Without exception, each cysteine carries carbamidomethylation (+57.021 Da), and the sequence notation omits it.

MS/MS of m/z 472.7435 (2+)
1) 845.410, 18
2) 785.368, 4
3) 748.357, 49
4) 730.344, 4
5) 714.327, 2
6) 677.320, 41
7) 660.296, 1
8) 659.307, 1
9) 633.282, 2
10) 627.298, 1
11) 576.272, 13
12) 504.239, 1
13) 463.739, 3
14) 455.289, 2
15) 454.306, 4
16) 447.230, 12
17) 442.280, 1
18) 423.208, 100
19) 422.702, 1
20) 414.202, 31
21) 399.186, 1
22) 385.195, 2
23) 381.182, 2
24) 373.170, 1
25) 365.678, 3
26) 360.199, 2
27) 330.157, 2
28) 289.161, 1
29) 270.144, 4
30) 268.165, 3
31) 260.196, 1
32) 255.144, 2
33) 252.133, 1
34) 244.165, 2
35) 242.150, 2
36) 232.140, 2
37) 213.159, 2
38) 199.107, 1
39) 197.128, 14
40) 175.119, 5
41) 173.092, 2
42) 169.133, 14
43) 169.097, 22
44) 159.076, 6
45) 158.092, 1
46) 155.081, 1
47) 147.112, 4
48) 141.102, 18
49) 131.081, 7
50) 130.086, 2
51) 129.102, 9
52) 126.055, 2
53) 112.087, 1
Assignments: 175.119 (y1 +R), 232.140 (y2 +G), 360.199 (y3 +Q), 447.230 (y4 +S), 576.272 (y5 +E), 677.320 (y6 +T), 748.357 (y7 +A), 845.410 (y8 +P), 423.208 (y8++), 197.128 (b2 +VP), 268.165 (b3 +A), 158.092 (y1-NH3), 659.307 (y6-H2O), 660.296 (y6-NH3), 330.157 (y6-H2O++), 730.344 (y7-H2O), 365.678 (y7-H2O++), 414.202 (y8-H2O++), 169.133 (a2), 463.739 (parent-H2O++), 141.102 (internal PA-CO), 155.081 (internal AT-H2O), 169.097 (internal PA), 173.092 (internal AT), 252.133 (internal PAT-H2O), 270.144 (internal PAT), 399.186 (internal PATE), 112.087 (immonium R-NH3)
Top hit: VPATESQGR
Match confidence: 99%
Other contenders: none
Mods: none
Molecular formula: C38H65N13O15
Monoisotopic mass: 943.4723 Da
Share of listed intensity explained: 85%
Organism: Marchantia polymorpha
Precursor neutral mass: 943.472 Da
Order not shown by the fragments: none

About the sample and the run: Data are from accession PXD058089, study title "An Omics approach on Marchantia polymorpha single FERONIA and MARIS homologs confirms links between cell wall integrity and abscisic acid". The sample was obtained from Marchantia polymorpha. Recorded for this sample: run type: fraction series; material: thallus with rhizoids; pooled conditions: Tak-1, Tak-2, Mpfer-1, Mpmri-1; extract: strong cation exchange fractionation; fraction: SCX fraction 5. The digestion used trypsin. Note that the data were acquired on Q Exactive Plus with HCD fragmentation.